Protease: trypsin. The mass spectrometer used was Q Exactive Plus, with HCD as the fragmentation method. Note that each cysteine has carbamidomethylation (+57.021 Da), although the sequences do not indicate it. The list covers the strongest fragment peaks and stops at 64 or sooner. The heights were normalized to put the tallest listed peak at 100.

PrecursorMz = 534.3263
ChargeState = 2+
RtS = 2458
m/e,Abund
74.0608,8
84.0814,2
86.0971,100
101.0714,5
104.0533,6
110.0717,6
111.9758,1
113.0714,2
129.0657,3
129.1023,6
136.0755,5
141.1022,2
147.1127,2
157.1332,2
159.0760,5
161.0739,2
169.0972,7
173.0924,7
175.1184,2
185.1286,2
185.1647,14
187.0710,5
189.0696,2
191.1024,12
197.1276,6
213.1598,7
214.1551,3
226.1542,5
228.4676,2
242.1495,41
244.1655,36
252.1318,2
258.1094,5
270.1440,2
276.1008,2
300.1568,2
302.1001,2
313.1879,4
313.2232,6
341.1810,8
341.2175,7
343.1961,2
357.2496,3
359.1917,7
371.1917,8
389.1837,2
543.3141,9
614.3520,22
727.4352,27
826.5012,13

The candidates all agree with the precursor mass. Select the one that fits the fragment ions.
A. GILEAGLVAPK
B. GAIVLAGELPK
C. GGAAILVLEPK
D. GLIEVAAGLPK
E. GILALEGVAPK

GAIVLAGELPK, choice B. Matched b and y ions stand at 2 for A, 10 for B, 2 for C, 3 for D and 2 for E.

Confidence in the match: firm, 99%
Ion assignments: Imm-K-NH3 at 84.08, Imm-L/I at 86.10, a2+ at 101.07, b2+ at 129.07, y1-H2O+ at 129.10, y1+ at 147.11, int AI-CO at 157.13, int GE-CO at 159.08, int AI at 185.13, int IV-CO at 185.16, int GE at 187.07, int IV at 213.16, a3+ at 214.16, y2-H2O+ at 226.15, b3+ at 242.15, y2+ at 244.17, int AGE at 258.11, int GEL at 300.16, a4+ at 313.22, b4+ at 341.22, y3+ at 357.25, int LAGE at 371.19, y5+ at 543.31, y6+ at 614.35, y7+ at 727.44, y8+ at 826.50